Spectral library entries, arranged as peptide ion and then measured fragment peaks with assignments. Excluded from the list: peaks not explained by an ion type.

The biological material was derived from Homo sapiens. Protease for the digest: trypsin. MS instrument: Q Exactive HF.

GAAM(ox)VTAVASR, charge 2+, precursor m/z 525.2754
mass=101.071 intensity=14 ion=a_2
mass=129.065 intensity=14 ion=b_2
mass=143.081 intensity=8 ion=internal AA
mass=175.119 intensity=36 ion=y_1
mass=200.103 intensity=17 ion=b_3
mass=219.079 intensity=12 ion=internal AM(ox)
mass=333.187 intensity=10 ion=y_3
mass=347.137 intensity=14 ion=b_4
mass=416.718 intensity=10 ion=y_8-H2O^2
mass=432.259 intensity=14 ion=y_4
mass=503.293 intensity=31 ion=y_5
mass=604.341 intensity=100 ion=y_6
mass=703.409 intensity=88 ion=y_7
Match confidence: 0.99

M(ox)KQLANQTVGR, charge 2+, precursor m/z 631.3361
mass=175.119 intensity=18 ion=y_1
mass=212.140 intensity=60 ion=b_2-CH4SO
mass=232.141 intensity=13 ion=y_2
mass=276.138 intensity=50 ion=b_2
mass=340.198 intensity=15 ion=b_3-CH4SO
mass=404.197 intensity=44 ion=b_3
mass=432.254 intensity=11 ion=y_4
mass=557.825 intensity=15 ion=y_10^2
mass=674.360 intensity=47 ion=y_6
mass=745.398 intensity=84 ion=y_7
mass=858.481 intensity=100 ion=y_8
mass=969.511 intensity=17 ion=y_9-NH3
mass=986.534 intensity=100 ion=y_9
Match confidence: 0.99

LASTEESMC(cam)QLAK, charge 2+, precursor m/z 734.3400
mass=129.102 intensity=48 ion=y_1-H2O
mass=147.113 intensity=14 ion=y_1
mass=157.133 intensity=96 ion=a_2
mass=185.129 intensity=100 ion=b_2
mass=218.149 intensity=26 ion=y_2
mass=231.097 intensity=18 ion=internal TE
mass=331.234 intensity=16 ion=y_3
mass=619.322 intensity=52 ion=y_5
mass=837.388 intensity=61 ion=y_7
mass=1283.559 intensity=24 ion=y_11
Match confidence: 0.90